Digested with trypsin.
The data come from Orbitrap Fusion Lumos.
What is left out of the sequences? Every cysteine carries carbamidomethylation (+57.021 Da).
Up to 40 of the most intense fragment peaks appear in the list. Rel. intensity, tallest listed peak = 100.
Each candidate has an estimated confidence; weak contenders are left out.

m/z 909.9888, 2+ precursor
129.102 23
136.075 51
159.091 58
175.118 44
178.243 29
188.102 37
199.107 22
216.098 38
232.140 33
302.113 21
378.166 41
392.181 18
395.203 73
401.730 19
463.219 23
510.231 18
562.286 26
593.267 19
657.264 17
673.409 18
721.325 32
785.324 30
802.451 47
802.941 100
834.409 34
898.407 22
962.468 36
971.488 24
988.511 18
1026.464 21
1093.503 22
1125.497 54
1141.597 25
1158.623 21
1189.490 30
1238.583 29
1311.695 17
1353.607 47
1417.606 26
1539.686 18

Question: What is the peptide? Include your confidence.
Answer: VDYLAVAVADEGATLRR
Probability correct: 99%

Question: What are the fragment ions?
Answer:
136.08  immonium Y
175.12  y1
378.17  b3
392.18  internal-DYL
463.22  internal-DYLA
562.29  b5
673.41  y6
802.45  y7
802.94  y15++
971.49  y9-NH3
988.51  y9
1141.60  y11-NH3
1158.62  y11
1311.70  y13-NH3

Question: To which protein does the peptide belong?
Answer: Alanine racemase (CLI71_03840, A0A2A6EGU8), residues 516 to 532 (not unique: other genes encoding it, 13).

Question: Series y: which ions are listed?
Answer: y1, y6, y7, y9, y11 and y15.

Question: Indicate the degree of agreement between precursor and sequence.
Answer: From the calculated m/z, 909.9891, an error of -0.3 ppm follows.

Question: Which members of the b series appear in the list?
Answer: b3 and b5.